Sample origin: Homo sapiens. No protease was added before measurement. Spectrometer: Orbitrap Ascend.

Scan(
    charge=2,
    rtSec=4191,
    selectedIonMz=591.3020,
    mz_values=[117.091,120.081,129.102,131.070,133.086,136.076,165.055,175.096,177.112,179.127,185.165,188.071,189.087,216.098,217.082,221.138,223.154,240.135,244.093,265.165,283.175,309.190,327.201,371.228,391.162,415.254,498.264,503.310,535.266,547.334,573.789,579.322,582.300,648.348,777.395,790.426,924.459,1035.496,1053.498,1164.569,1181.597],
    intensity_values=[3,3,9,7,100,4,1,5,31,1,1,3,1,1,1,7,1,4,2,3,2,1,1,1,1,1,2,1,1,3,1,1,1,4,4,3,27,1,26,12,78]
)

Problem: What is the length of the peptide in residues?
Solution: 9 amino acid residues.

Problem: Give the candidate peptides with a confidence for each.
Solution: KEFELRSSW (high, 99%)

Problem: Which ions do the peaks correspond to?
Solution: 535.266 y4, 648.348 y5 +L, 777.395 y6 +E, 924.459 y7 +F, 1053.498 y8 +E, 1035.496 y8-H2O, 240.135 b2-H2O, 582.300 precursor-H2O^2, 1181.597 precursor, 120.081 imm(F)

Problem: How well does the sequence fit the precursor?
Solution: Calculated m/z: 591.3011; error: +1.5 ppm.

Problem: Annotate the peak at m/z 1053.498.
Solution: That's y8 at m/z 1053.498, in other words the last 8 residues (EFELRSSW), charge 1+.